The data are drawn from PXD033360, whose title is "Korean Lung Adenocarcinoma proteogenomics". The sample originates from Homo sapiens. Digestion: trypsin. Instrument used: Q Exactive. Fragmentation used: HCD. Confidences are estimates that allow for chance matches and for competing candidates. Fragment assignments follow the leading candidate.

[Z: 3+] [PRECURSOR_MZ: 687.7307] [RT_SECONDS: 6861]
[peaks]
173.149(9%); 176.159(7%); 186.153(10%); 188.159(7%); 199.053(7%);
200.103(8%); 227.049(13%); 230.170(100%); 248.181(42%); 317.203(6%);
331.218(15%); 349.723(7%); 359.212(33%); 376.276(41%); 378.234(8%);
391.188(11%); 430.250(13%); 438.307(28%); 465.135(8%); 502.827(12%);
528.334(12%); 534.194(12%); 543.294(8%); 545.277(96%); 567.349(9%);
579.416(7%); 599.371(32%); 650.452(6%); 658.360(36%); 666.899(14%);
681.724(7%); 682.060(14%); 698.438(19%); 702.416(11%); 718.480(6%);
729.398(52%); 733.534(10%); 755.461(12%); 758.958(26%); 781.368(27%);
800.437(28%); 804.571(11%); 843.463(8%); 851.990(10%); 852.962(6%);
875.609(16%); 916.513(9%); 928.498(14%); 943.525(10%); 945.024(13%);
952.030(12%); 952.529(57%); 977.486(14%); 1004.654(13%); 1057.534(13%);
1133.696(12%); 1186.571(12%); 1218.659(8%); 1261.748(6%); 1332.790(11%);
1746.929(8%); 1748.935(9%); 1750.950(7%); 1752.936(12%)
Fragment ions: 200.10 [internal AQ], 230.17 [tag ion], 331.22 [a(1)], 359.21 [b(1)], 376.28 [y(1)], 430.25 [b(2)], 438.31 [y(4)++], 502.83 [y(5)++], 545.28 [b(3)], 567.35 [y(6)++], 658.36 [b(4)], 666.90 [y(8)++], 681.72 [prec-H2O+++], 682.06 [prec-NH3+++], 702.42 [y(9)++], 729.40 [b(5)], 733.53 [y(2)], 758.96 [y(10)++], 800.44 [b(6)], 804.57 [y(3)], 843.46 [b(12)++], 851.99 [y(12)++], 875.61 [y(4)], 928.50 [b(7)], 1004.65 [y(5)], 1057.53 [b(8)], 1133.70 [y(6)], 1186.57 [b(9)], 1261.75 [y(7)], 1332.79 [y(8)]
Sequences that fit:
1) [+229.1629]-EADLAAQEEAAK[+229.1629]K[+229.1629] (prob. 0.99)
PTMs: a TMT 6/10/11-plex tag on the N-terminus, a TMT 6/10/11-plex tag on K12 and a TMT 6/10/11-plex tag on K13 | Formula: C81[13C]12H156N19[15N]3O29 | Error: -0.9 ppm | Share of listed intensity explained: 61% | Cleavages seen: 12 of 12 | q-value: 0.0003 | Protein: Large ribosomal subunit protein uL11m (MRPL11, Q9Y3B7) | Position in protein: 180-192 | Precursor neutral mass: 2060.170 Da